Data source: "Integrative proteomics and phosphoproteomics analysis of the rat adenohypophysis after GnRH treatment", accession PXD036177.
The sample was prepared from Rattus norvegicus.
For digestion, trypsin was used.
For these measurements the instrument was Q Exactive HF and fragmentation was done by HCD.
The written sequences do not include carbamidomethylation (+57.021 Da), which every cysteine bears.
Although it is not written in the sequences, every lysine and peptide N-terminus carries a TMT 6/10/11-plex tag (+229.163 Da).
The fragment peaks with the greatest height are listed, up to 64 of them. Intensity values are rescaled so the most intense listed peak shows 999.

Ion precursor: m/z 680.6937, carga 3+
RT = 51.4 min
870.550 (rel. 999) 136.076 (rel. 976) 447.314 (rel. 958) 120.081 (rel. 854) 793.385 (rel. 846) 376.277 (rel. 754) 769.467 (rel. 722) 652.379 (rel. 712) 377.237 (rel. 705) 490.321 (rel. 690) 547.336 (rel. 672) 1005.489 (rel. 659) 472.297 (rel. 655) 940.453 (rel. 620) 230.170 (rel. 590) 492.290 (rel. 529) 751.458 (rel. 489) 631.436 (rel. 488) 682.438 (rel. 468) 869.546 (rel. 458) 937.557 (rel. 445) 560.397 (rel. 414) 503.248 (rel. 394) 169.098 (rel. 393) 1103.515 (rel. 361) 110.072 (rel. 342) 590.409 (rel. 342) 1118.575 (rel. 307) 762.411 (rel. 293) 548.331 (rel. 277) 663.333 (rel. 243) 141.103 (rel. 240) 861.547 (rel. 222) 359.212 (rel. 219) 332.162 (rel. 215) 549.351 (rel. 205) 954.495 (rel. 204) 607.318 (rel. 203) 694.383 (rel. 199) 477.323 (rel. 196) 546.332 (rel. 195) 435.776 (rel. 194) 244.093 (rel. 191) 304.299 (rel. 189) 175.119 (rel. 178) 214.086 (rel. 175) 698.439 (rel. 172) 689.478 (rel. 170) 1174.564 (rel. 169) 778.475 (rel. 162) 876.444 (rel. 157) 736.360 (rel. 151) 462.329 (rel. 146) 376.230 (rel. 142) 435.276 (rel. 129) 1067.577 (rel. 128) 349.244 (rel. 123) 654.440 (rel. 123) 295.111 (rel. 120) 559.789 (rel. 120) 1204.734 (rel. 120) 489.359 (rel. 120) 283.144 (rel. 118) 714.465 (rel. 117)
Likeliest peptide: ELPLSPAYFGEDGIFR
Conf.: high
Modifications: only the fixed ones
Chemical formula: C93[13C]4H143N20[15N]O27
Calculated mass: 2039.0567 Da
Error: +1.3 ppm
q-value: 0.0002
Species: Rattus norvegicus
Measured neutral mass: 2039.059 Da
Identified fragments:
  136.076 imm Y
  120.081 imm F
  793.385 y7
  769.467 b5
  472.297 b2
  940.453 y8
  230.170 whole tag
  492.290 y4
  751.458 b5-H2O
  682.438 b4
  937.557 b7
  1103.515 y9
  359.212 b1
  332.162 int(PAY)
  607.318 y5
  175.119 y1
  1174.564 y10
  736.360 y6
  435.276 y3
  654.440 a4